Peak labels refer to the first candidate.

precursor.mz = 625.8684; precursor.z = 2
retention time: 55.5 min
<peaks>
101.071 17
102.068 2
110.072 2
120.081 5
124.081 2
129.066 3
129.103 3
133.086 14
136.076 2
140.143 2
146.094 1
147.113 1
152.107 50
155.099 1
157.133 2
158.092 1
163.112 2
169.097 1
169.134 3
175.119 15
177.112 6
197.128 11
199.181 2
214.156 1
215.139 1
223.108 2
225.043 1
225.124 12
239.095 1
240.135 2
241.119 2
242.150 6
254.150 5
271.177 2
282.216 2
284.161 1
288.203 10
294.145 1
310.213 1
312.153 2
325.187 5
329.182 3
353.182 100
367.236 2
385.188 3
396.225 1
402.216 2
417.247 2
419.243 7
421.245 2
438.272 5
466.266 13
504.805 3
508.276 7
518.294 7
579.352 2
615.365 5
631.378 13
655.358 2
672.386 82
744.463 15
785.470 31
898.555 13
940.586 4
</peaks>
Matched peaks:
175.119 → y1+ +R
288.203 → y2+ +L
419.243 → y3+ +M
615.365 → y4+ +K[Crotonyl]
672.386 → y5+ +G
785.470 → y6+ +I
898.555 → y7+ +L
225.124 → b2+ +[Gln->pyro-Glu]-QL
353.182 → b3+ +Q
466.266 → b4+ +L
579.352 → b5+ +I
158.092 → y1-NH3+
271.177 → y2-NH3+
402.216 → y3-NH3+
655.358 → y5-NH3+
197.128 → a2+
325.187 → a3+
438.272 → a4+
214.156 → LQ-CO internal
242.150 → LQ internal
254.150 → GK[Crotonyl] internal
367.236 → IGK[Crotonyl] internal
385.188 → GK[Crotonyl]M internal
101.071 → Imm-Q
Matches: {"[Gln->pyro-Glu]-QLQLIGK[Crotonyl]MLR": "almost certain, 99%"}
Molecular formula: C57H99N15O14S
Calculated monoisotopic mass: 1249.7217 Da
Error: +0.5 ppm
Matched intensity: 67%
Order not shown by the fragments: Q1-L2

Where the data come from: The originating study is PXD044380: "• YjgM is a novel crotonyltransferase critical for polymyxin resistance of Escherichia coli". Taxonomy: Escherichia coli. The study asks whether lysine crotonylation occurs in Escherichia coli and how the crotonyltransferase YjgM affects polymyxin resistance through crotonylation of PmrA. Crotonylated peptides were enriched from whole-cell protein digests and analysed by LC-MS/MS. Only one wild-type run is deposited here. Sample details: material: whole-cell protein; genotype: wild type; extract: crotonyl-lysine peptide enrichment. The digesting enzyme was trypsin. Instrument: Q Exactive, HCD.